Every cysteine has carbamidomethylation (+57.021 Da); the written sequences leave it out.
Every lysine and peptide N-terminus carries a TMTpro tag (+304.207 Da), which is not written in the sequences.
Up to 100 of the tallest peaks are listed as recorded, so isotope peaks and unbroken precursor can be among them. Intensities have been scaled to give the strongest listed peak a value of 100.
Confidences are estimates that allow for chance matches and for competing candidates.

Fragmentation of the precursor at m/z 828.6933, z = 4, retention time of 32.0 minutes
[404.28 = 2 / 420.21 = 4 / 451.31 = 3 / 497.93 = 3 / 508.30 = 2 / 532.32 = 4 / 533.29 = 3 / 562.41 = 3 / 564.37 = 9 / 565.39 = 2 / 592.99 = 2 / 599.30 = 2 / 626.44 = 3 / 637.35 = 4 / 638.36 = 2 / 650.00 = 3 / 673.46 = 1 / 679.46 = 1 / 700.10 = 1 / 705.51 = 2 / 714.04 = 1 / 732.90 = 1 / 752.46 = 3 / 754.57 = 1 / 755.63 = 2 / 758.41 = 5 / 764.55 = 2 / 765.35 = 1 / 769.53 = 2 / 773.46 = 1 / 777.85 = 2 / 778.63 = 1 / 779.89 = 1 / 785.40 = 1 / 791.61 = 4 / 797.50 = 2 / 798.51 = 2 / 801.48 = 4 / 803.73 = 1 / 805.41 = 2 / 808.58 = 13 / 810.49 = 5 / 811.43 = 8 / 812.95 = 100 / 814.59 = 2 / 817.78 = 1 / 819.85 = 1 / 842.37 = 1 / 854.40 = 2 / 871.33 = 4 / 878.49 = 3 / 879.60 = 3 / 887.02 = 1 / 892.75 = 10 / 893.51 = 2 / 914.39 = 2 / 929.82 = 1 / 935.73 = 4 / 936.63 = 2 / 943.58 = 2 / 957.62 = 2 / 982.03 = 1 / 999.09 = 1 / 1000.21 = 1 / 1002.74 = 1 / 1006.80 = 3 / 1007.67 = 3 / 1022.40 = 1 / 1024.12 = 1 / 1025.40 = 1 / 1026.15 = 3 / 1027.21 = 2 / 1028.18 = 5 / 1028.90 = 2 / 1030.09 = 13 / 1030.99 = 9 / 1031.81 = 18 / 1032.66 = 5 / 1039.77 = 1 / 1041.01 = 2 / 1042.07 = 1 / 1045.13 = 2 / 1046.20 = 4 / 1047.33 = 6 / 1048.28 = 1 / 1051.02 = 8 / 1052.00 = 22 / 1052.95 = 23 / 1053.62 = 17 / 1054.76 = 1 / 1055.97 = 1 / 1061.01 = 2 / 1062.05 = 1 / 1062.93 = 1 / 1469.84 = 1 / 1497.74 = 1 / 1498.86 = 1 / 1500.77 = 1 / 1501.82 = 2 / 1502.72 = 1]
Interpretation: KQEEQM[+15.9949]ETEQQNKDEGK (90%)
PTMs: oxidation on M6; Monoisotopic mass: 3310.7457 Da; Bonds covered: 8 of 16; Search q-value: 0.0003; Protein: PC4 and SFRS1-interacting protein (PSIP1, O75475); Protein's organism: Homo sapiens; Precursor neutral mass: 3310.744 Da; Order not shown by the fragments: K1-E3, E4-Q5, M6-E7, T8-Q11, N12-K13
Annotated peaks: y1 (451.31); b3²⁺ (497.93); y2 (508.30); b5²⁺ (626.44); y3 (637.35); y3 isotope (638.36); y6²⁺ (650.00); y4 (752.46); b7²⁺ (764.55); b14³⁺ or y10²⁺ (892.75)

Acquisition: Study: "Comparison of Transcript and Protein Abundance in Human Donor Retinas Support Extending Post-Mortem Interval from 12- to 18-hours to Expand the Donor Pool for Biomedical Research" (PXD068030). Sample origin: Homo sapiens. Experimental condition: material: retina (macular punch inferior to fovea); mixed in multiplex: post-mortem interval 12 h and 18 h, 7 donors; fraction: high pH fraction 23% acetonitrile. Digest: trypsin. Spectra were recorded on Orbitrap Eclipse using CID fragmentation. MS2 resolution: low (0.5 m/z tolerance).